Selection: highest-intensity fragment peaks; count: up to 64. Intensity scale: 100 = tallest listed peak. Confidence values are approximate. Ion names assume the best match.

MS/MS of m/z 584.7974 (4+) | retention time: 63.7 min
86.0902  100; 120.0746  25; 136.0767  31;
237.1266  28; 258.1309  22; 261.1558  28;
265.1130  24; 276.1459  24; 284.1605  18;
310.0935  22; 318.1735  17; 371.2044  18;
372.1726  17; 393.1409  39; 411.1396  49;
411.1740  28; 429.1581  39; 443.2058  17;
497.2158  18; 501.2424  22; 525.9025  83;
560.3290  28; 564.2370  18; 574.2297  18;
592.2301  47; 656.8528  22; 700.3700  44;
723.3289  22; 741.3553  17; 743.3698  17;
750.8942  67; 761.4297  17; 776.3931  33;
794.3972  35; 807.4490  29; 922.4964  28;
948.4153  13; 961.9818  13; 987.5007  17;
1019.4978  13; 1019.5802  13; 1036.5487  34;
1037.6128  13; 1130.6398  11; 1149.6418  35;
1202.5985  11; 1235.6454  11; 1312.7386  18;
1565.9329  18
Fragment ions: y6 = 794.3972, y7 +K = 922.4964, y8 +N = 1036.5487, y9 +L = 1149.6418, y10²⁺ +Y = 656.8528, y11²⁺ +S = 700.3700, y12²⁺ +T = 750.8942, b6 = 723.3289, y6-H2O = 776.3931, b5-H2O = 592.2301, immonium Y = 136.0767
Ranked matches:
* EDTTYIITSYLNKEELFEK [90%]
Modified residues: none
Elemental formula: C106H162N22O37
Monoisotopic mass: 2335.1471 Da
Error: +5.7 ppm
Bonds covered: 8 of 18
Measured neutral mass: 2335.160 Da
Order taken from the database: E1-I6, E14-K19

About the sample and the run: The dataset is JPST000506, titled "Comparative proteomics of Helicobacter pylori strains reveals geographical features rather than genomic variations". Recorded for this sample: organism: Helicobacter pylori. Protease: trypsin.